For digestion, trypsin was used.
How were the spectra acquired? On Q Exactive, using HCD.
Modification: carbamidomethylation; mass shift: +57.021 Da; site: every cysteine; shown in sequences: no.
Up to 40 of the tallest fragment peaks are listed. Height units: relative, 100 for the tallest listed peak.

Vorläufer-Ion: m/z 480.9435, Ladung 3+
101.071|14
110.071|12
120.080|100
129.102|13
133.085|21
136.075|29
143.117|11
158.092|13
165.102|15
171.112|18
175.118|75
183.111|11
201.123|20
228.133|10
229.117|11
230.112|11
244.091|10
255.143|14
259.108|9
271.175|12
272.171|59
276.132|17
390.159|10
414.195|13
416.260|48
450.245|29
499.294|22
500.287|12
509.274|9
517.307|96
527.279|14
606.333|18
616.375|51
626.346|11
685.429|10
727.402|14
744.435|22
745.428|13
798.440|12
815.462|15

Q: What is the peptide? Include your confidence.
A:
#1 LGLGADVAQVTGALR	high, 99%

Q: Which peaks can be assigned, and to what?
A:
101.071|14 [imm(Q)]
110.071|12 [unassigned]
120.080|100 [unassigned]
129.102|13 [unassigned]
133.085|21 [unassigned]
136.075|29 [unassigned]
143.117|11 [a2]
158.092|13 [y1-NH3]
165.102|15 [unassigned]
171.112|18 [b2]
175.118|75 [y1]
183.111|11 [internal VT-H2O]
201.123|20 [internal VT]
228.133|10 [internal QV]
229.117|11 [unassigned]
230.112|11 [internal TGA]
244.091|10 [internal GAD]
255.143|14 [unassigned]
259.108|9 [unassigned]
271.175|12 [y2-NH3]
272.171|59 [unassigned]
276.132|17 [unassigned]
390.159|10 [unassigned]
414.195|13 [internal DVAQ]
416.260|48 [y4]
450.245|29 [unassigned]
499.294|22 [y5-H2O]
500.287|12 [unassigned]
509.274|9 [b6-H2O]
517.307|96 [y5]
527.279|14 [b6]
606.333|18 [unassigned]
616.375|51 [y6]
626.346|11 [b7]
685.429|10 [unassigned]
727.402|14 [y7-NH3]
744.435|22 [y7]
745.428|13 [unassigned]
798.440|12 [y8-NH3]
815.462|15 [y8]

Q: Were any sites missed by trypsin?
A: No missed cleavages.

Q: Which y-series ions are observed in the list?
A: y1, y4, y5, y6, y7 and y8.

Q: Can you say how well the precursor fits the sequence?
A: The m/z calculates to 480.9438, so the error is -0.7 ppm.

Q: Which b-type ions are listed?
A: b2, b6 and b7.